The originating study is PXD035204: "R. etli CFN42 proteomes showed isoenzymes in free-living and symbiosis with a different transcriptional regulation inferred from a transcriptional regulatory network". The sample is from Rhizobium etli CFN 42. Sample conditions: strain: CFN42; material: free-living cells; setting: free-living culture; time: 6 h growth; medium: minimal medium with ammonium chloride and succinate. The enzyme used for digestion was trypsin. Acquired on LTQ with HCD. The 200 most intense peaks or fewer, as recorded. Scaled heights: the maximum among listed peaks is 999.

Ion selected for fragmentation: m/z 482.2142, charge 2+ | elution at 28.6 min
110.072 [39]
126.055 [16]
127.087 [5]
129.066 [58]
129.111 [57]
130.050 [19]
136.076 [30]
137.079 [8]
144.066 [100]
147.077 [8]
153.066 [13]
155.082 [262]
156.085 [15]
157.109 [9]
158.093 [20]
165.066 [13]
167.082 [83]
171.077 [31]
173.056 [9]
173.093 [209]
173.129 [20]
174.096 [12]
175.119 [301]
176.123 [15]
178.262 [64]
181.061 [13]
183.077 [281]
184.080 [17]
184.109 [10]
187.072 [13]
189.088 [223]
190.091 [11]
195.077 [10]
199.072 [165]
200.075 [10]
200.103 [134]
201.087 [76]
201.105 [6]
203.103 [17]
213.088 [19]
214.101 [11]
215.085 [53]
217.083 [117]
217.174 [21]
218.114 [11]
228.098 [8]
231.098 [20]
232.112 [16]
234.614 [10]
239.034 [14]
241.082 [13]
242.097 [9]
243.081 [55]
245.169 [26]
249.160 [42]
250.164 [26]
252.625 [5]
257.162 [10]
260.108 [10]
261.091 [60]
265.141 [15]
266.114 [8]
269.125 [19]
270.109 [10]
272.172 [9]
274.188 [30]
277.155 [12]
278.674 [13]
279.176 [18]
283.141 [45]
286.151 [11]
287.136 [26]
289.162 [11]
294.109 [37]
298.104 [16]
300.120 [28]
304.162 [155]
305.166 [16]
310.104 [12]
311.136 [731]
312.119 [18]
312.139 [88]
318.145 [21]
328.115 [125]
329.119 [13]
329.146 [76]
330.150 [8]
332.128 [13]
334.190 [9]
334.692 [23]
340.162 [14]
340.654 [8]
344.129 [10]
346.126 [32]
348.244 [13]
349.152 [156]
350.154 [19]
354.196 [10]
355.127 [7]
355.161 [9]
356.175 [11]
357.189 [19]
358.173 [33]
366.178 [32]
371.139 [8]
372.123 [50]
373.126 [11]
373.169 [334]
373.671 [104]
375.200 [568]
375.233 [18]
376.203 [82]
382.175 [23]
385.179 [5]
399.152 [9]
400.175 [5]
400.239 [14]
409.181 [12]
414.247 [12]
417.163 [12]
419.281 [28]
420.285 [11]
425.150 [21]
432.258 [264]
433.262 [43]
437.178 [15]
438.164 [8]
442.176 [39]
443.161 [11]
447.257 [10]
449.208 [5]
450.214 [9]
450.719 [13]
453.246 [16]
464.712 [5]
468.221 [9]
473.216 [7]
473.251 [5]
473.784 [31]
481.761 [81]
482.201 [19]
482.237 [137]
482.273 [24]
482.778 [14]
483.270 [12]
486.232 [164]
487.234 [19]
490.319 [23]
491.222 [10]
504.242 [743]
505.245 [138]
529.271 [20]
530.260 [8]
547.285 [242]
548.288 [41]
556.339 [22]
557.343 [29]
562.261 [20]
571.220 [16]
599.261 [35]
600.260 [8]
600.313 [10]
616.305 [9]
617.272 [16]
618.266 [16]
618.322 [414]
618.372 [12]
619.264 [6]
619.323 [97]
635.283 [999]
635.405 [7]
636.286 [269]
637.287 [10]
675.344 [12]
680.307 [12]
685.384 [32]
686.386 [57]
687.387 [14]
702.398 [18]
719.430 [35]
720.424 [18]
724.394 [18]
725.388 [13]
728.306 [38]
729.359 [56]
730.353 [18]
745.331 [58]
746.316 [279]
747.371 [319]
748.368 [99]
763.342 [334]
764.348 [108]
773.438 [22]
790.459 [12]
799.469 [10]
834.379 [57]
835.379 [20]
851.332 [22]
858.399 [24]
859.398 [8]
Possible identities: {"EAQMEAER": 0.99}
Modifications: none; Formula: C37H62N12O16S; Calculated monoisotopic mass: 962.4127 Da; Share of listed intensity explained: 56%; Cleavages seen: 7 of 7; Precursor neutral mass: 962.414 Da; Residues whose order the peaks leave open: none
Peak labels:
y1-18: 157.109
y1-17: 158.093
a2: 173.093
a2 isotope: 174.096
y1: 175.119
y1 isotope: 176.123
b2-18: 183.077
b2-18 isotope: 184.080
internal-AQ: 200.103
b2: 201.087
internal-AQ isotope: 201.105
internal-QM-28: 232.112
internal-ME-18: 243.081
y4^2: 252.625
internal-QM: 260.108
internal-ME: 261.091
y2-18: 286.151
y2-17: 287.136
y2: 304.162
y2 isotope: 305.166
b3-18: 311.136
b3-17: 312.119
b3-18 isotope: 312.139
y5^2: 318.145
b3: 329.146
b3 isotope: 330.150
internal-MEA: 332.128
y3-18: 357.189
y3-17: 358.173
y6-18^2: 373.169
y6-18^2 isotope: 373.671
y3: 375.200
y3 isotope: 376.203
y6^2: 382.175
y7-17^2: 409.181
b4-18: 442.176
b4-17: 443.161
y4-18: 486.232
y4-18 isotope: 487.234
y4: 504.242
y4 isotope: 505.245
b5-18: 571.220
y5-18: 617.272
y5: 635.283
y5 isotope: 636.286
y5 2nd isotope: 637.287
y6-18: 745.331
y6-17: 746.316
y6: 763.342
y6 isotope: 764.348
y7: 834.379
y7 isotope: 835.379
Probably co-isolated: DTEADGTVR (2+), giving b2 217.083, y2 274.188, b3 346.126, y3 375.233, b4 417.163, y4 432.258, y5 547.285, y6 618.322